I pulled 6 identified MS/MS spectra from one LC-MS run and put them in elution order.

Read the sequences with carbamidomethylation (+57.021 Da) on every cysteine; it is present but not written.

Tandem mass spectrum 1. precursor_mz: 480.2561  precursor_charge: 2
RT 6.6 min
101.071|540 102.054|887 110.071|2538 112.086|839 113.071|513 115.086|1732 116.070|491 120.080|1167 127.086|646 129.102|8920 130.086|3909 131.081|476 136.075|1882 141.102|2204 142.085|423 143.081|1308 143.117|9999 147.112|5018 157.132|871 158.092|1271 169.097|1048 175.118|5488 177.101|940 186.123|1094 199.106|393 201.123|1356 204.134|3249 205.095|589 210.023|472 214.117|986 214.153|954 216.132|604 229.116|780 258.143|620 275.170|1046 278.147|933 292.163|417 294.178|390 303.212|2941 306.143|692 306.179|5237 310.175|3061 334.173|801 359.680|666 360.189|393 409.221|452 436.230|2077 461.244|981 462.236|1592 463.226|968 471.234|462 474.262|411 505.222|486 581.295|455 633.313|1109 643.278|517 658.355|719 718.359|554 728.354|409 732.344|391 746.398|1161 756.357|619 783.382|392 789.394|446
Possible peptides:
#1 AAAIKDDAGK (prob. 0.90)
Mods: none; Chemical formula: C40H70N12O15; Cleavages seen: 7 of 9
Fragment ions: y1 (147.112), y2 (204.134), y3 (275.170), y5 (505.222), y6 (633.313), y7 (746.398), y8^2+ (409.221), b2 (143.081), b3 (214.117), y1-H2O (129.102), y1-NH3 (130.086), y3-NH3 (258.143), y9-NH3^2+ (436.230), b7-H2O^2+ (334.173), a2 (115.086), a3 (186.123)

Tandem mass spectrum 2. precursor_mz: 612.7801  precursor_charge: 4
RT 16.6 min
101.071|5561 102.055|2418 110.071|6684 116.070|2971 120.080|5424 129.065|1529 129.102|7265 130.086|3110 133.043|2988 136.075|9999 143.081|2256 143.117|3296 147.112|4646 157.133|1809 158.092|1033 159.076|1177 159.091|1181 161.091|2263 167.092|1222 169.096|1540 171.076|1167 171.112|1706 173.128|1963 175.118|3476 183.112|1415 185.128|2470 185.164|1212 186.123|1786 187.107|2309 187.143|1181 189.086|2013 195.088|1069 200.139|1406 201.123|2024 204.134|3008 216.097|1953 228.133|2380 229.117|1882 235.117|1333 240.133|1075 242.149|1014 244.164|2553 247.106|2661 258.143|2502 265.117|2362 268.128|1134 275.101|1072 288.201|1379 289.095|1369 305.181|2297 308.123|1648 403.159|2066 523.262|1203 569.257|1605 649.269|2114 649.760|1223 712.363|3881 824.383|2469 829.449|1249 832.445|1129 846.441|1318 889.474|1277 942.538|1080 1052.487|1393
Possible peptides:
#1 STVGHDLNLDVCGACHPFYTGK (prob. 0.90)
Mods: only the fixed ones; Chemical formula: C105H158N30O34S2; Cleavages seen: 9 of 21
Fragment ions: y1 (147.112), y2 (204.134), y3 (305.181), y6 (712.363), y10^2+ (569.257), y11^2+ (649.269), b2 (189.086), b8 (824.383), b10 (1052.487), y1-H2O (129.102), y1-NH3 (130.086), y2-H2O (186.123), y2-NH3 (187.107), b2-H2O (171.076), a2 (161.091), int(TVG-H2O) (240.133), int(TVG) (258.143), int(CGA) (289.095), imm(H) (110.071), imm(F) (120.080), imm(C(cam)) (133.043), imm(Y) (136.075)

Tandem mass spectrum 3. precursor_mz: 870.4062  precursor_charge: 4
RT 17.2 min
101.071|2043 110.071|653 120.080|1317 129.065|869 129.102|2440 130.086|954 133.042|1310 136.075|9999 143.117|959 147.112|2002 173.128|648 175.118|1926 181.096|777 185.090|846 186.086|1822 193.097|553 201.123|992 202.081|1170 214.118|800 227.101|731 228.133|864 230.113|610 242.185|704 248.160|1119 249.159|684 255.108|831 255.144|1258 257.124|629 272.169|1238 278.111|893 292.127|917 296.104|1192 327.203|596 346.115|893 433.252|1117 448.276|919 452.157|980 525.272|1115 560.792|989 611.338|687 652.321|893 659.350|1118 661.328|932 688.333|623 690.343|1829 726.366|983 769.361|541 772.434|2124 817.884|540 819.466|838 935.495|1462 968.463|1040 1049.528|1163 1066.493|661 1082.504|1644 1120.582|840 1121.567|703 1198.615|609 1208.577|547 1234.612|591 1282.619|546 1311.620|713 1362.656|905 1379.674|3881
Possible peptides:
#1 IYRPEIYNANSAAGQCYQPSLNNQDYSLTK (prob. 0.90)
Mods: only the fixed ones; Chemical formula: C151H228N42O51S; Cleavages seen: 17 of 29
Fragment ions: y1 (147.112), y2 (248.160), y4 (448.276), y5 (611.338), y6 (726.366), y8 (968.463), y9 (1082.504), y11 (1282.619), y12 (1379.674), y12^2+ (690.343), b3 (433.252), b5 (659.350), b6 (772.434), b7 (935.495), b8 (1049.528), b8^2+ (525.272), b9 (1120.582), b9^2+ (560.792), b10 (1234.612), b11^2+ (661.328), y1-H2O (129.102), y1-NH3 (130.086), y12-NH3 (1362.656), b11-H2O^2+ (652.321), b12-NH3^2+ (688.333), a2 (249.159), int(AG) (129.065), int(SL-CO) (173.128), int(PS) (185.090), int(NA) (186.086), int(SL) (201.123), int(NS) (202.081), int(PE) (227.101), int(LN) (228.133), int(SAA) (230.113), int(AGQ) (257.124), int(YN) (278.111), int(YQ) (292.127), int(GQC) (346.115), int(QCY) (452.157), imm(Q) (101.071), imm(C(cam)) (133.042), imm(Y) (136.075)

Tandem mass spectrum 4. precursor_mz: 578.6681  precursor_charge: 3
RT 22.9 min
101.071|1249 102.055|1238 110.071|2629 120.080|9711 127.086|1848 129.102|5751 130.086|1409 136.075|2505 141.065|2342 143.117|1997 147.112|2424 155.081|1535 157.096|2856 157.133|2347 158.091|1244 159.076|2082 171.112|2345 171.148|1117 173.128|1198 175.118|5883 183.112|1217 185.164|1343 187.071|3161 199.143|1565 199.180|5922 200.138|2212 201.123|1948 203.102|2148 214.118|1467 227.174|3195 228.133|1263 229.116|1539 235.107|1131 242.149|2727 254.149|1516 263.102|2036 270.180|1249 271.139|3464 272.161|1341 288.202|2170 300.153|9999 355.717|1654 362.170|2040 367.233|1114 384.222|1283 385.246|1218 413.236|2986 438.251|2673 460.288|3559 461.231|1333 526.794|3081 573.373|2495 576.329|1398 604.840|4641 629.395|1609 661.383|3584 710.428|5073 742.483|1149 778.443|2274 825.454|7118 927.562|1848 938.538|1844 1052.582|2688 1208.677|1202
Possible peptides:
#1 ADLLLGVNIDHIATLR (prob. 0.99)
Mods: none; Chemical formula: C77H132N22O23; Cleavages seen: 13 of 15
Fragment ions: y1 (175.118), y2 (288.202), y4 (460.288), y5 (573.373), y6 (710.428), y6^2+ (355.717), y7 (825.454), y8 (938.538), y9 (1052.582), y9^2+ (526.794), y10^2+ (576.329), y11 (1208.677), y11^2+ (604.840), y12^2+ (661.383), b2 (187.071), b3 (300.153), b4 (413.236), y1-NH3 (158.091), b8-H2O (778.443), a2 (159.076), a3 (272.161), a4 (385.246), int(GV-CO) (129.102), int(LG-CO) (143.117), int(GV) (157.096), int(LG) (171.112), int(LL-CO) (199.180), int(NI-CO) (200.138), int(DL-CO) (201.123), int(VN) (214.118), int(LL) (227.174), int(NI) (228.133), int(DL) (229.116), int(LGV) (270.180), int(GVN) (271.139), int(LGVN) (384.222), imm(H) (110.071)

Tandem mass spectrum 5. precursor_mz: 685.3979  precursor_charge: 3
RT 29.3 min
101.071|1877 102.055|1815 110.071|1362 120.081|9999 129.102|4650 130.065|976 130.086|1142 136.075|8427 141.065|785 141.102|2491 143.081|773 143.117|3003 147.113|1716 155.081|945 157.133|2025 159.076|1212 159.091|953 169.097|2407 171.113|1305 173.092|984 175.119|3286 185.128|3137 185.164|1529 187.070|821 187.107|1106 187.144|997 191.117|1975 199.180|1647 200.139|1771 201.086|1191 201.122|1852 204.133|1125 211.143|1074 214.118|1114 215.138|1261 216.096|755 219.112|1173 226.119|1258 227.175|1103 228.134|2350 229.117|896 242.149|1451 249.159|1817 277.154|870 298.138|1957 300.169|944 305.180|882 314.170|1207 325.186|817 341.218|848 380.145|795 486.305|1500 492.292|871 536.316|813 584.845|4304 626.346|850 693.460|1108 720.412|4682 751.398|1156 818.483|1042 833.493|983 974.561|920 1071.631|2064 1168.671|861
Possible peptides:
#1 LAELAAGLFPPGVLNVLFGR (prob. 0.90)
Mods: none; Chemical formula: C98H156N24O24; Cleavages seen: 9 of 19
Fragment ions: y1 (175.119), y4 (492.292), y7 (818.483), y9 (974.561), y10 (1071.631), y10^2+ (536.316), y11 (1168.671), y11^2+ (584.845), b2 (185.128), b3 (314.170), b7 (626.346), a2 (157.133), int(AGL) (242.149), imm(E) (102.055), imm(F) (120.081)

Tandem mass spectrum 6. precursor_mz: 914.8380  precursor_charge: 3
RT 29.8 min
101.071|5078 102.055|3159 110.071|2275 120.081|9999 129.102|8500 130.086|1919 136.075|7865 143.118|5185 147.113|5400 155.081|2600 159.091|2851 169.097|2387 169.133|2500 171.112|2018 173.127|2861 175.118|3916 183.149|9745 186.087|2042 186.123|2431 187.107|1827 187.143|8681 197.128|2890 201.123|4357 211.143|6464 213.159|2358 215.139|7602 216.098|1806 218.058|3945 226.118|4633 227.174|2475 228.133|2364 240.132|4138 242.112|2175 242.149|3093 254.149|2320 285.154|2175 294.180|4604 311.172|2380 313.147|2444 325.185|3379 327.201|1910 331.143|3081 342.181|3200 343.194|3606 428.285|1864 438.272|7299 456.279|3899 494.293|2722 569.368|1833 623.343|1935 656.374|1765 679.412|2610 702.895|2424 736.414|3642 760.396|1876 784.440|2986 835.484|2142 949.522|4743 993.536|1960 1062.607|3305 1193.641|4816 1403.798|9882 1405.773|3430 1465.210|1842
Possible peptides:
#1 TIAGLLGASPGASTAAPIMLNVLETVFK (prob. 0.99)
Mods: none; Chemical formula: C124H208N30O37S; Cleavages seen: 16 of 27
Fragment ions: y1 (147.113), y2 (294.180), y3^2+ (197.128), y4 (494.293), y5 (623.343), y6 (736.414), y7 (835.484), y8 (949.522), y9 (1062.607), y10 (1193.641), y12 (1403.798), b2 (215.139), b4 (343.194), b5 (456.279), b6 (569.368), b9 (784.440), y1-H2O (129.102), y1-NH3 (130.086), b4-H2O (325.185), b5-H2O (438.272), b8-H2O (679.412), a2 (187.143), a5 (428.285), int(GL-CO) (143.118), int(PG) (155.081), int(AP) (169.097), int(GL) (171.112), int(TV-CO) (173.127), int(PI-CO) (183.149), int(TV) (201.123), int(PI) (211.143), int(VL) (213.159), int(GAS) (216.098), int(PGA) (226.118), int(LL) (227.174), int(LN) (228.133), int(AAP) (240.132), int(SPG) (242.112), int(IAG) (242.149), int(GASP) (313.147), int(LNV) (327.201), int(PIM) (342.181), imm(E) (102.055), imm(F) (120.081)

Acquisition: Digested with trypsin. Fragmentation by HCD; spectra measured on Q Exactive HF.